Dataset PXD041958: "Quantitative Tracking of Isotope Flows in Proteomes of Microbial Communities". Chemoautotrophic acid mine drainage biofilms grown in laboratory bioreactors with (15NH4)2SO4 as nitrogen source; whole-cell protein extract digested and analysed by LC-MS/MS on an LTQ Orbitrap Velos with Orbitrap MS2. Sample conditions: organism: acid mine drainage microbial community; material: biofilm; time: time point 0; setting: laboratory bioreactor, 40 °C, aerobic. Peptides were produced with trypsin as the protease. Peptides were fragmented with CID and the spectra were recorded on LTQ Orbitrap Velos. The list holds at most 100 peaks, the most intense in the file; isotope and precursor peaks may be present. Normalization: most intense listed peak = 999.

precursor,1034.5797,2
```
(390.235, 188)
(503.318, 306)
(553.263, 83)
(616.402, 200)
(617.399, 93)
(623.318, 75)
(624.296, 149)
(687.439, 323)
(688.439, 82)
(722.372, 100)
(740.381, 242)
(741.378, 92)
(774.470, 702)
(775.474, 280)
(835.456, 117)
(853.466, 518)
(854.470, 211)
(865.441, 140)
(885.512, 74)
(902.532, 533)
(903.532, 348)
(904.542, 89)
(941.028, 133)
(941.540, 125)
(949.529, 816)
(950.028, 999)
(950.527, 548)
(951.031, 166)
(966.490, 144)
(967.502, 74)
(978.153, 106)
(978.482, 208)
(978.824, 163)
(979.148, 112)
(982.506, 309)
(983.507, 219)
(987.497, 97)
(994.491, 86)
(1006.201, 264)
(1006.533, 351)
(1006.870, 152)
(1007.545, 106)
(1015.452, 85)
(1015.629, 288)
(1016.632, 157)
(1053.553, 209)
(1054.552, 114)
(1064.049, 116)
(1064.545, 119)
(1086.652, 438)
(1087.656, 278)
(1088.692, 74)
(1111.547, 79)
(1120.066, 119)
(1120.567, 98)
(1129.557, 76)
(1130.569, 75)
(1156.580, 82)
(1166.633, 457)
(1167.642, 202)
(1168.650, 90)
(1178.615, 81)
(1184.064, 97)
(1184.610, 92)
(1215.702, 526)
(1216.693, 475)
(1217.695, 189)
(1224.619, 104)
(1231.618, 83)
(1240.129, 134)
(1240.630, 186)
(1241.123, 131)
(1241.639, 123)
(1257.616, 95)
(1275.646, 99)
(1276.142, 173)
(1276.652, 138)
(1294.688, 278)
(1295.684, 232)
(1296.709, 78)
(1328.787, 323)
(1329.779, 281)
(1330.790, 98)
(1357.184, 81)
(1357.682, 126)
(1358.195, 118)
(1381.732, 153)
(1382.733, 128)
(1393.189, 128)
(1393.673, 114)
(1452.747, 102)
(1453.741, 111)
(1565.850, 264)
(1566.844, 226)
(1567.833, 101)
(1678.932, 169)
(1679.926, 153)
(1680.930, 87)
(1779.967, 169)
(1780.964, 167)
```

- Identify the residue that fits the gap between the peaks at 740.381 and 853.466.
  The difference is 113.085, which corresponds to leucine or isoleucine (L/I), residue mass 113.084.

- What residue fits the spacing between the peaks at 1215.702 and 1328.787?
  The observed gap, 113.085, agrees with the residue mass of leucine or isoleucine (L/I), 113.084.

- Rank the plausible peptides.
  GIPQ[+0.9840]ETLIEALQSAILTAAK
Chance of being right: 0.95

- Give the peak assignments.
  y4 at 390.235, y5 at 503.318, y6 at 616.402, y7 at 687.439, y8 at 774.470, y9 at 902.532, y10 at 1015.629, y11 at 1086.652, y12 at 1215.702, y13 at 1328.787, y18 2+ at 949.529, b7 at 740.381, b8 at 853.466, b9 at 982.506, b10 at 1053.553, b11 at 1166.633, b12 at 1294.688, b13 at 1381.732, b14 at 1452.747, b15 at 1565.850, b16 at 1678.932, b17 at 1779.967, y9-NH3 at 885.512, y18-NH3 2+ at 941.028, b7-H2O at 722.372, b8-H2O at 835.456, y7 isotope at 688.439, b7 isotope at 741.378, y8 isotope at 775.474, b8 isotope at 854.470, y9 isotope at 903.532, y9 2nd isotope at 904.542, y18 2+ isotope at 950.028, y18 2+ 2nd isotope at 950.527, y18 2+ 3rd isotope at 951.031, b9 isotope at 983.507, y10 isotope at 1016.632, b10 isotope at 1054.552, y11 isotope at 1087.656, b11 isotope at 1167.642, b11 2nd isotope at 1168.650, b12 isotope at 1295.684, b13 isotope at 1382.733, b14 isotope at 1453.741, b15 isotope at 1566.844, b16 isotope at 1679.926, b16 2nd isotope at 1680.930, b17 isotope at 1780.964

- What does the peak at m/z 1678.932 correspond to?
  The identity of the m/z 1678.932 peak is b16: the first 16 residues (GIPQETLIEALQSAIL), charge 1+.